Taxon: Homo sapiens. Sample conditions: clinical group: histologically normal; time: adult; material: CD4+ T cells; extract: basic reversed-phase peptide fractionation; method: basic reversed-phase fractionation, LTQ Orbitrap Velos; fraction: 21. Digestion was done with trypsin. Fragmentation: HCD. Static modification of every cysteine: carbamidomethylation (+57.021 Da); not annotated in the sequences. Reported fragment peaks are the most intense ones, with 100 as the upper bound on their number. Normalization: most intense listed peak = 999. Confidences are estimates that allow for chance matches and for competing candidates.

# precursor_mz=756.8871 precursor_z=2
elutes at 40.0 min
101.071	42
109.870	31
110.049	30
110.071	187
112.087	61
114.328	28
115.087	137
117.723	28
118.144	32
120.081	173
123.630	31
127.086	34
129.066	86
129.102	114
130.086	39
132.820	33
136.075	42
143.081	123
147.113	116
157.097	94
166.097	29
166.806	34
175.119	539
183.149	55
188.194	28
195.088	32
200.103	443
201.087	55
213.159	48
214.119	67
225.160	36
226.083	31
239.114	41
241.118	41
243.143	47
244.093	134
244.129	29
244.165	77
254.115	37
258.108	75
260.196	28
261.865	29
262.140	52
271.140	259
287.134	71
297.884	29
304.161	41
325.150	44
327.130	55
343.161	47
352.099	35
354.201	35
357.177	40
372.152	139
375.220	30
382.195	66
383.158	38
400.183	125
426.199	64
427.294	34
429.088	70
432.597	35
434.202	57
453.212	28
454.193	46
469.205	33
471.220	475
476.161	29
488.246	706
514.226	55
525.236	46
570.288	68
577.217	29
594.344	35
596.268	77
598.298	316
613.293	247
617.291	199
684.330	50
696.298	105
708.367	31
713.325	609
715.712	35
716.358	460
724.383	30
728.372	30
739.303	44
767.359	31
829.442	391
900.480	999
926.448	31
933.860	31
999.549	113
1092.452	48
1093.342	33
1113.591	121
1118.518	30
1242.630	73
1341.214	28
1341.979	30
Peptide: [+43.0058]-VGAENVAIVEPSER - almost certain, 99%
Modified residues: carbamylation on the N-terminus
Precursor mass error: +1.1 ppm
Share of listed intensity explained: 63%
Bond coverage: 12 of 13
Protein: Sulfide:quinone oxidoreductase, mitochondrial (SQOR, Q9Y6N5)
Residues: 66-79
Residues whose order the peaks leave open: P11-S12
Annotated peaks: [(175.12, "y1"), (304.16, "y2"), (488.25, "y4"), (617.29, "y5"), (716.36, "y6"), (829.44, "y7"), (900.48, "y8"), (999.55, "y9"), (1113.59, "y10"), (1242.63, "y11"), (143.08, "b1"), (200.10, "b2"), (271.14, "b3"), (400.18, "b4"), (514.23, "b5"), (613.29, "b6"), (684.33, "b7"), (287.13, "y2-NH3"), (471.22, "y4-NH3"), (596.27, "b6-NH3"), (115.09, "a1"), (243.14, "a3"), (101.07, "GA-CO internal"), (129.07, "GA internal"), (201.09, "AE internal"), (213.16, "IV internal"), (214.12, "NV internal"), (226.08, "EN-H2O internal"), (244.09, "EN internal"), (258.11, "GAE internal"), (325.15, "ENV-H2O internal"), (343.16, "ENV internal"), (372.15, "GAEN internal"), (112.09, "immonium R-NH3")]